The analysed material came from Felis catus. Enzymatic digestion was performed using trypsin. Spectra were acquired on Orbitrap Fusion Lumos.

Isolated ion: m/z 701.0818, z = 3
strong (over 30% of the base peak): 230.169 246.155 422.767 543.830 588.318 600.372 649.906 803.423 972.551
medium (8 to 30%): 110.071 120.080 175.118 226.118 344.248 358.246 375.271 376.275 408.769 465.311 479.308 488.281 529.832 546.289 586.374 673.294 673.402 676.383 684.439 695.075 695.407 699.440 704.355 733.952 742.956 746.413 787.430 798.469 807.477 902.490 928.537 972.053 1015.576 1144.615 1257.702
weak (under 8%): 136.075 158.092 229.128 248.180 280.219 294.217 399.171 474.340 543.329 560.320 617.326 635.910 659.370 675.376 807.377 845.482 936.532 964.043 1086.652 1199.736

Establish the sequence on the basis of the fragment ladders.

The precursor appears at m/z 701.0818 with charge 3+; its neutral mass is 2100.224 Da.

y ions in order from the C-terminus, measured from water plus a proton (19.018):
y1 175.118: +156.100 = R
y2 246.155: +71.037 = A
y4 488.281: +242.126 = a mass that would fit E + L/I
y5 617.326: +129.045 = E
y6 704.355: +87.029 = S
y7 803.423: +99.068 = V
y8 902.490: +99.067 = V
y9 1015.576: +113.086 = L/I
y10 1144.615: +129.039 = E
y11 1257.702: +113.087 = L/I
Intact peptide (MH+) less the final y ion: 843.53 = unidentified residues

b ladder from the N-terminus, baseline proton = 1.007:
b? 1086.652: +1085.645 = unidentified residues
b? 1199.736: +113.084 = L/I

Reading, N- to C-terminus: <843.53>LELVVSE<242.126>AR (unresolved stretches are given as masses). Mass does not tell L from I, so L stands for either.

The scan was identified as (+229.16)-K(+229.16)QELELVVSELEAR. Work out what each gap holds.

The gap of 843.53 is (+229.16)-K(+229.16)QE, calculated 843.522.
The gap of 242.126 is LE, calculated 242.127.
Peptide mass: 2100.220 Da (calculated).

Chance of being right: 99%
Ions assigned:
y1: 175.118
y2: 246.155
y4: 488.281
y5: 617.326
y6: 704.355
y7: 803.423
y8: 902.490
y9: 1015.576
y10: 1144.615
y11: 1257.702
b1++: 294.217
b2++: 358.246
b3++: 422.767
b4++: 479.308
b5: 1086.652
b5++: 543.830
b6: 1199.736
b6++: 600.372
b7++: 649.906
b8++: 699.440
b9++: 742.956
b10++: 807.477
b12++: 928.537
y1-NH3: 158.092
y2-NH3: 229.128
b9-H2O++: 733.952
b10-H2O++: 798.469
p-H2O+++: 695.075
p-NH3+++: 695.407
tag ion: 230.169